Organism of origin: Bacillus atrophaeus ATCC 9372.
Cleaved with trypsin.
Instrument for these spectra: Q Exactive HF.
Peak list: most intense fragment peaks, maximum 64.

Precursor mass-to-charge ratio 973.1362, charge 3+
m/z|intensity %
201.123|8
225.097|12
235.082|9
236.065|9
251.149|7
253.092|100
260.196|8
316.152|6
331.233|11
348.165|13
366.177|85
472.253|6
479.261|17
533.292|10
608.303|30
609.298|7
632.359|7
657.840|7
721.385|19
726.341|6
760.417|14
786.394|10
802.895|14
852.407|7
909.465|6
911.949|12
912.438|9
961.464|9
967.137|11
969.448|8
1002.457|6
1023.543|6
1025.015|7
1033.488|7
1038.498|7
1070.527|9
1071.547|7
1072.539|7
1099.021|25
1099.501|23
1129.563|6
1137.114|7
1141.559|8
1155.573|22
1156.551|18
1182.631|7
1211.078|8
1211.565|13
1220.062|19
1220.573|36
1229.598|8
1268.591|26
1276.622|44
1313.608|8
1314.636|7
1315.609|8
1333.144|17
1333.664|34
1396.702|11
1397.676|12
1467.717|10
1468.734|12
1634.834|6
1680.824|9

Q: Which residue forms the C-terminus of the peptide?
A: Lysine, written K.

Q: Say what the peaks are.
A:
260.20 → y2
331.23 → y3
533.29 → y5
632.36 → y6
760.42 → y7
1038.50 → y9
1268.59 → y11
1396.70 → y12
1467.72 → y13
802.90 → y14^2
911.95 → y16^2
969.45 → y17^2
1033.49 → y18^2
1099.02 → y19^2
1155.57 → y20^2
1220.06 → y21^2
1276.62 → y22^2
1333.14 → y23^2
253.09 → b2
366.18 → b3
479.26 → b4
608.30 → b5
721.39 → b6
1313.61 → b11
1211.08 → y21-H2O^2
1211.57 → y21-NH3^2
235.08 → b2-H2O
348.17 → b3-H2O
225.10 → a2
967.14 → precursor-H2O^3
251.15 → internal HL
1220.57 → y21^2 13C

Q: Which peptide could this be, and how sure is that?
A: {"DHLLELMQDFAHAKTEYDQVSDALK": "near certain"}

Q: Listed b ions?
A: b2, b3, b4, b5, b6 and b11.

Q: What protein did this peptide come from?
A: Stage IV sporulation protein A (BATR1942_09270, A0ABM5LYL6), residues 334 to 358.

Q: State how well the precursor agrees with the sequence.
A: The error is -3.3 ppm relative to the theoretical m/z of 973.1394.

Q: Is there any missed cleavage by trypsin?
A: Missed cleavage count: 1; located after K14.